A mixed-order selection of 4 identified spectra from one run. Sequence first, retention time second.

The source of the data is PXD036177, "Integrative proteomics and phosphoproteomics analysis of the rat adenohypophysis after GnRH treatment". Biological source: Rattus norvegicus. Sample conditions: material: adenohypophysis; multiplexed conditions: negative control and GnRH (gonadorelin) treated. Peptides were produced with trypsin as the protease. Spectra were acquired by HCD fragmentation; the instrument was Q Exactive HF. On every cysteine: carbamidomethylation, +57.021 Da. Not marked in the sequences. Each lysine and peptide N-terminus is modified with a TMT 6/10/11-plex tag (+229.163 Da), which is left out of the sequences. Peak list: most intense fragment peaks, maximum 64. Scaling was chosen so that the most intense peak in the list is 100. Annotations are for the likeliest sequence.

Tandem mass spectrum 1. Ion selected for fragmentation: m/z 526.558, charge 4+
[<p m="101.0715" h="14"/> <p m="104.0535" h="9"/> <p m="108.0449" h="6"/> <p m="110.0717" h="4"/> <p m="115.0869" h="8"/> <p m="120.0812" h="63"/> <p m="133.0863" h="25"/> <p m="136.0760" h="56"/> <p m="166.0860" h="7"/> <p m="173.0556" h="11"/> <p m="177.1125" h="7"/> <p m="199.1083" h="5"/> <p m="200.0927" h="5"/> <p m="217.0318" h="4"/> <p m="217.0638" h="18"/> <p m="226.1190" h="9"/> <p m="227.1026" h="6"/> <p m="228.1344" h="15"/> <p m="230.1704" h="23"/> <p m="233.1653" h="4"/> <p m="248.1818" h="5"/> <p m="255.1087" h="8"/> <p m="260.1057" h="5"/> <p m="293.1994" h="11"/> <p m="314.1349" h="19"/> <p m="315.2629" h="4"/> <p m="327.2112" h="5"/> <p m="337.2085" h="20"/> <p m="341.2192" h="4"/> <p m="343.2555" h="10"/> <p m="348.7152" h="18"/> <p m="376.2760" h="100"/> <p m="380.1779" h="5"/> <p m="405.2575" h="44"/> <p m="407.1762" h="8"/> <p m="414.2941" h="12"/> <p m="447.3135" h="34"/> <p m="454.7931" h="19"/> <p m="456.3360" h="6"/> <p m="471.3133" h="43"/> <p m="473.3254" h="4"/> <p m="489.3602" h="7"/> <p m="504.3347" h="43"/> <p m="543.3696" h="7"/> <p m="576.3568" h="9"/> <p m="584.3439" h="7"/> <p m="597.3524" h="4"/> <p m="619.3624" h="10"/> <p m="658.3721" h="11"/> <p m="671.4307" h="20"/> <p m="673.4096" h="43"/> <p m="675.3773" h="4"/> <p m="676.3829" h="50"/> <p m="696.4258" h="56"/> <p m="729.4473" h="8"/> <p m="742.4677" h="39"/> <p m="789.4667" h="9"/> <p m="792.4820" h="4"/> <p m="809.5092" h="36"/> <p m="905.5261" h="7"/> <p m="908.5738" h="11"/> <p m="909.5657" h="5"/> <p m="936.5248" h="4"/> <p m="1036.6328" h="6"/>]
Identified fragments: 376.28: y1, 447.31: y2, 504.33: y3, 619.36: y4, 676.38: y5, 789.47: y6, 343.26: b1, 414.29: b2, 471.31: b3, 696.43: b5, 809.51: b6, 908.57: b7, 1036.63: b8, 658.37: y5-H2O, 792.48: b6-NH3, 315.26: a1, 173.06: int. GD, 226.12: int. PQ, 228.13: int. VQ, 260.11: int. QM, 341.22: int. QLV, 407.18: int. QMF, 101.07: immonium Q, 104.05: immonium M, 120.08: immonium F, 230.17: whole tag
Match: LAGPQLVQMFIGDGAK
Certainty: 0.99
Probably co-isolated: IISQAYPEAK [z=3] - 456.34: b2, 543.37: b3, 576.36: y3, 671.43: b4, 673.41: y4, 742.47: b5, 905.53: b6
RT (min): 54.3

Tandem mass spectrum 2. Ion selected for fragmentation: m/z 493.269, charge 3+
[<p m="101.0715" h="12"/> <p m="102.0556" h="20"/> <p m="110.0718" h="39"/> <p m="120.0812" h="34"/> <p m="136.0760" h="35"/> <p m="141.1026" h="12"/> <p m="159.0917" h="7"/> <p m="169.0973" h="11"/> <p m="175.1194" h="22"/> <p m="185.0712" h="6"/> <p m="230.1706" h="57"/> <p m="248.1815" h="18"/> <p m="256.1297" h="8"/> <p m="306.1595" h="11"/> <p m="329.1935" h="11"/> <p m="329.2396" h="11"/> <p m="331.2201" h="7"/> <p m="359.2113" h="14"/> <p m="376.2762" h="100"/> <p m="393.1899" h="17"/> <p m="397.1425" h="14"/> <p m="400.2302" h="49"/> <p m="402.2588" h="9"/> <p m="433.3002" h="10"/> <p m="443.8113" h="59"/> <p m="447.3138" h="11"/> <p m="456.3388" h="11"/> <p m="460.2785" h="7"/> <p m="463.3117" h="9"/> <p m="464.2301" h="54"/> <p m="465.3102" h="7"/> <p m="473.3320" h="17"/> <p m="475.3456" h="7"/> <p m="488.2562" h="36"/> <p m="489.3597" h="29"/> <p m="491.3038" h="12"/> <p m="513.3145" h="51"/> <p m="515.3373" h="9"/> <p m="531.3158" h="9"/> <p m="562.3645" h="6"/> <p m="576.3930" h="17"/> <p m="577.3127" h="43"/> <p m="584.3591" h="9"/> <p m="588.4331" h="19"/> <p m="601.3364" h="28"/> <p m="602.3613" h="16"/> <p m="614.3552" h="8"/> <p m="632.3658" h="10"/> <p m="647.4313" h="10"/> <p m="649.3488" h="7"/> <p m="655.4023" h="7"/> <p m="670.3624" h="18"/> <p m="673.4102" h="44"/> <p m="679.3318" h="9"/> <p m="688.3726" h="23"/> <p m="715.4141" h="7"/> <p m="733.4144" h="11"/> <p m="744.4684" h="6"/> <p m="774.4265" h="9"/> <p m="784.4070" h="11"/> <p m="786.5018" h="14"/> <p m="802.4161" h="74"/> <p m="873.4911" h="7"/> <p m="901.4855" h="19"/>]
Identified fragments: 175.12: y1, 393.19: y3, 464.23: y4, 577.31: y5, 359.21: b1, 488.26: b2, 601.34: b3, 688.37: b4, 802.42: b5, 901.49: b6, 329.19: y3-CH4SO, 400.23: y4-CH4SO, 513.31: y5-CH4SO, 670.36: b4-H2O, 784.41: b5-H2O, 331.22: a1, 873.49: a6, 102.06: immonium E, 230.17: whole tag
Match: EELSNVLAAM(ox)R
Certainty: 0.99
RT (min): 37.0

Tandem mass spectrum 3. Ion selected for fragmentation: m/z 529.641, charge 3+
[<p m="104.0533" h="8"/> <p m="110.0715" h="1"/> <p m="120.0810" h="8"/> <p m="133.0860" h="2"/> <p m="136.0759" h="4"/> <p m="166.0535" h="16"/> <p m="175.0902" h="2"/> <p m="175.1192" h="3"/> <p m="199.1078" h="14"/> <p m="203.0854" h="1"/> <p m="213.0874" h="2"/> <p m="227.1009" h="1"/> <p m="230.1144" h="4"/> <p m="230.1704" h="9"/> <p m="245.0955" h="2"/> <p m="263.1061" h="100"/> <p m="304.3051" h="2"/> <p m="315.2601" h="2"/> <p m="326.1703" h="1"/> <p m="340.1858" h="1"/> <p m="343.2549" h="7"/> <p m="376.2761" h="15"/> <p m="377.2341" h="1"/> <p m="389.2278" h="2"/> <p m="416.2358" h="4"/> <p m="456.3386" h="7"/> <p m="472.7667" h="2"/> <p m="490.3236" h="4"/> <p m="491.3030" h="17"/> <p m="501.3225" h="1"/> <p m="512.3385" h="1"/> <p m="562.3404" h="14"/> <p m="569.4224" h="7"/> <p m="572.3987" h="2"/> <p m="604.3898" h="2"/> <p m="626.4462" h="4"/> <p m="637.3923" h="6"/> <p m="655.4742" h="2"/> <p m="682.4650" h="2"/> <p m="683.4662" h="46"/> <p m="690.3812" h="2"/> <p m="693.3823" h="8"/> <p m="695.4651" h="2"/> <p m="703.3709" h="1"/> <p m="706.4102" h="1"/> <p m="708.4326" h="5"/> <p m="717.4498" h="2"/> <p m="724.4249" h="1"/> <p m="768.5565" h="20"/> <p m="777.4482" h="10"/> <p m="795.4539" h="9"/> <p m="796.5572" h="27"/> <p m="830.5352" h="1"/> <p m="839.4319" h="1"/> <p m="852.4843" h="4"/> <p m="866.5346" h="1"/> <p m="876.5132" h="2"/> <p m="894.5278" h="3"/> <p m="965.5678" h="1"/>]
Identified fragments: 376.28: y1, 491.30: y2, 562.34: y3, 693.38: y4, 490.32: b2, 637.39: b3, 708.43: b4, 795.45: b5, 894.53: b6, 777.45: b5-H2O, 876.51: b6-H2O, 866.53: a6, 104.05: immonium M, 120.08: immonium F, 230.17: whole tag
Match: FLFASVMADK
Certainty: 0.99
RT (min): 51.4

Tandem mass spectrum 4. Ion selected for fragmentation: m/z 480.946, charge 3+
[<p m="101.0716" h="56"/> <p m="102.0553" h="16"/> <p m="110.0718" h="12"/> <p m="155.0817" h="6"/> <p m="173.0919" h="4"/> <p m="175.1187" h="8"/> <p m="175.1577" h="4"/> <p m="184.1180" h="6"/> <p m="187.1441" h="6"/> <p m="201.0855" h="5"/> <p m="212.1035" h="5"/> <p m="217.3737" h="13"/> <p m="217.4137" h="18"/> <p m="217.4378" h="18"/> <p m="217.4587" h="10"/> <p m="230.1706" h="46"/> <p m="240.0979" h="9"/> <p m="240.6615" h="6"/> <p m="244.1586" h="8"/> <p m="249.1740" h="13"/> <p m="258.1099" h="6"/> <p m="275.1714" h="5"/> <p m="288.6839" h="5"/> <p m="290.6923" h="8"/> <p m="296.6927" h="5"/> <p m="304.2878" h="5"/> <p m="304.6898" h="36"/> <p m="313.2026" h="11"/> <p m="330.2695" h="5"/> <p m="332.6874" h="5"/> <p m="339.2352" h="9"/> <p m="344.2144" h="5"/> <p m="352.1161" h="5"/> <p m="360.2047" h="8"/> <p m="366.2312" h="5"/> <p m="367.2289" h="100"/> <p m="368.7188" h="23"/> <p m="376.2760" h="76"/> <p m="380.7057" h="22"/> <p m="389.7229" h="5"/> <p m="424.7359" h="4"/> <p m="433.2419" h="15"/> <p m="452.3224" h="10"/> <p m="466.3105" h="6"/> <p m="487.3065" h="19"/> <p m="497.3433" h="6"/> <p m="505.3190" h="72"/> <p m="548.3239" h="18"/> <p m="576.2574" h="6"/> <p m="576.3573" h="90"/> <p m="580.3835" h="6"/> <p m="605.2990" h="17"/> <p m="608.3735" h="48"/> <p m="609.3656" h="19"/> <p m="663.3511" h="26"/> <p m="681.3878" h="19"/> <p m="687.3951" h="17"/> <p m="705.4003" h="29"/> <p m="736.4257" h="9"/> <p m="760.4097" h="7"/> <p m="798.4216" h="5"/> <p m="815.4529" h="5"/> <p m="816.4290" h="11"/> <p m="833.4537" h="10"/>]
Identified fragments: 376.28: y1, 505.32: y2, 576.36: y3, 288.68: y3^2, 705.40: y4, 833.45: y5, 367.23: b1, 184.12: b1^2, 240.66: b2^2, 608.37: b3, 304.69: b3^2, 736.43: b4, 368.72: b4^2, 433.24: b5^2, 487.31: y2-H2O, 244.16: y2-H2O^2, 687.40: y4-H2O, 815.45: y5-H2O, 816.43: y5-NH3, 360.20: b4-NH3^2, 339.24: a1, 452.32: a2, 580.38: a3, 173.09: int. EA-CO, 201.09: int. EA, 240.10: int. QE-H2O, 258.11: int. QE, 101.07: immonium Q, 102.06: immonium E, 110.07: immonium H, 230.17: whole tag
Match: HLQQEAEK
Certainty: 0.99
RT (min): 14.0